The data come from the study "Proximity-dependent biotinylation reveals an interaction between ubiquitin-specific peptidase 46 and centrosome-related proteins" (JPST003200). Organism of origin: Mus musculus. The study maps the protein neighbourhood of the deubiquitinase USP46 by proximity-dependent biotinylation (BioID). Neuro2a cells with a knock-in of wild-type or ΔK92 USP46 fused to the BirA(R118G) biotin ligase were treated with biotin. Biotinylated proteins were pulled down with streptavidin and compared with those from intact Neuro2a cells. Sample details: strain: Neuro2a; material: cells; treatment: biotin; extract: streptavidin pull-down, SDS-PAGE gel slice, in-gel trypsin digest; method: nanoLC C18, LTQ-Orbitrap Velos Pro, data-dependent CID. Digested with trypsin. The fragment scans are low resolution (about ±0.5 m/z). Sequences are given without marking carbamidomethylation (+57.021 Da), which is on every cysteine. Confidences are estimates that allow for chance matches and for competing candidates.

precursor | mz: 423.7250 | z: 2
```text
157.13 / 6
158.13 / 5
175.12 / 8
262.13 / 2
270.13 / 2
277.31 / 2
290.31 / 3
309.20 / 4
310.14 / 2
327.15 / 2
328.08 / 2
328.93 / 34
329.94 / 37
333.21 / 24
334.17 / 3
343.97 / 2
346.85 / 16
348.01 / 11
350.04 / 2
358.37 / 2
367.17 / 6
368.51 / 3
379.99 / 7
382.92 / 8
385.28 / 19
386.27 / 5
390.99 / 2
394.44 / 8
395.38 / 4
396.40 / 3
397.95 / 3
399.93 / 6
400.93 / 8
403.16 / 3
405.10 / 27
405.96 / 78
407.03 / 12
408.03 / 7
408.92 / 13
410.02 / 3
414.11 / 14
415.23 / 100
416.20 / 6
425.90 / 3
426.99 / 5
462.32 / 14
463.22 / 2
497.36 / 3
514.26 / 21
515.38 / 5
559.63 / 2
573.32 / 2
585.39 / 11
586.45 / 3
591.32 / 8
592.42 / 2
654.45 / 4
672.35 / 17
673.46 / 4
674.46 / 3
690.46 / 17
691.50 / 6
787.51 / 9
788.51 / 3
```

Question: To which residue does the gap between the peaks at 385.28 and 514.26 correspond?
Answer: The distance between the peaks is 128.98, which fits the residue mass of glutamate (E), 129.04.

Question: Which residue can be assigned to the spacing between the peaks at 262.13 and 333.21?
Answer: A gap of 71.08 fits alanine (A), residue mass 71.04.

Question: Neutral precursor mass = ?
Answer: It is 845.435 Da, since (m/z − 1.00728) × 2 gives that value.

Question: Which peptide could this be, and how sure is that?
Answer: RVEEASR, 0.99

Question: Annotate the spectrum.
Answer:
y3 333.21
b4 514.26
b3 385.28
y6 690.46
b6 672.35
y4 462.32
b5 585.39
y5 591.32
y1 175.12
y6 13C 691.50
b3-18 367.17
y1-18 157.13
b3 13C 386.27
b4 13C 515.38
b6 13C 673.46
b6-18 654.45
b5 13C 586.45
b4-17 497.36
y4 13C 463.22
y5 13C 592.42
y2 262.13
y5-18 573.32

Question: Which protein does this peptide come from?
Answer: Nuclear pore glycoprotein p62 (Nup62, Q63850), residues 502 to 508.

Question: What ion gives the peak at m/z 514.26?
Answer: mz=514.26; ion=b4; description=the first 4 residues (RVEE), charge 1+

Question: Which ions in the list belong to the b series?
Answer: b3, b4, b5 and b6.

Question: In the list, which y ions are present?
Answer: y1, y2, y3, y4, y5 and y6.